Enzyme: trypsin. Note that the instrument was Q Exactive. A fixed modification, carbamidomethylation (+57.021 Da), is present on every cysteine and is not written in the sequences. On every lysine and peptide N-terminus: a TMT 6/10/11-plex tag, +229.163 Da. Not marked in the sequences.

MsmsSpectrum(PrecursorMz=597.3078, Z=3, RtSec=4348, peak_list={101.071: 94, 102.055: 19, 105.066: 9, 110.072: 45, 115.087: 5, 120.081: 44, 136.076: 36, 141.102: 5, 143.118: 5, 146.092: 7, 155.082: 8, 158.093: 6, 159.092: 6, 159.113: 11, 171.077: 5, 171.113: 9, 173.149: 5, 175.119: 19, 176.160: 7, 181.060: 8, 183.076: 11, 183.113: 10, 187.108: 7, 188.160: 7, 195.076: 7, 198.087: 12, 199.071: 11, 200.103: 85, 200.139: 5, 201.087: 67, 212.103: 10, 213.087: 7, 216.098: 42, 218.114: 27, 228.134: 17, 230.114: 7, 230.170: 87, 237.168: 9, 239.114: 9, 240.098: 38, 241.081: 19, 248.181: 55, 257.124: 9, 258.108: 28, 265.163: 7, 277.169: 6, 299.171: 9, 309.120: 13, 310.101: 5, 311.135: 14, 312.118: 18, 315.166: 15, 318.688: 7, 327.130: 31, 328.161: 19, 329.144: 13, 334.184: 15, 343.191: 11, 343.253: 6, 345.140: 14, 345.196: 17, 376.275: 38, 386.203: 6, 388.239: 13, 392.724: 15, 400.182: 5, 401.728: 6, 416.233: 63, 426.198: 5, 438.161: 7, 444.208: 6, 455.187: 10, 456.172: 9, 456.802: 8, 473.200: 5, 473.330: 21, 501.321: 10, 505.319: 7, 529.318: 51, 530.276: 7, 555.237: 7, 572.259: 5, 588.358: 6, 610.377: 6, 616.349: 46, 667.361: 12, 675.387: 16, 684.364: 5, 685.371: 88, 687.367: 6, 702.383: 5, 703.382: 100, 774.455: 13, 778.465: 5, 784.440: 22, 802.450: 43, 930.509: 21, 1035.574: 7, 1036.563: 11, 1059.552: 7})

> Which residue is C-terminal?
A = alanine.

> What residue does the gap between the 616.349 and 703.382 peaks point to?
Gap of 87.033 observed, consistent with residue mass 87.032 for serine (S).

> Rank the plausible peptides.
- DALSSVQESQVAQQA, high, 99%

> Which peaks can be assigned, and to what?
[(218.114, "y2"), (345.196, "b1"), (416.233, "b2"), (529.318, "b3"), (616.349, "b4"), (703.382, "b5"), (802.450, "b6"), (930.509, "b7"), (1059.552, "b8"), (200.103, "y2-H2O"), (201.087, "y2-NH3"), (328.161, "y3-H2O"), (329.144, "y3-NH3"), (400.182, "y4-NH3"), (685.371, "b5-H2O"), (784.440, "b6-H2O"), (388.239, "a2"), (501.321, "a3"), (588.358, "a4"), (675.387, "a5"), (774.455, "a6"), (299.171, "int QVA"), (315.166, "int SVQ"), (327.130, "int QES-H2O"), (345.140, "int QES"), (386.203, "int SQVA"), (444.208, "int SVQE"), (473.200, "int QESQ"), (101.071, "imm Q"), (102.055, "imm E"), (230.170, "cleaved tag")]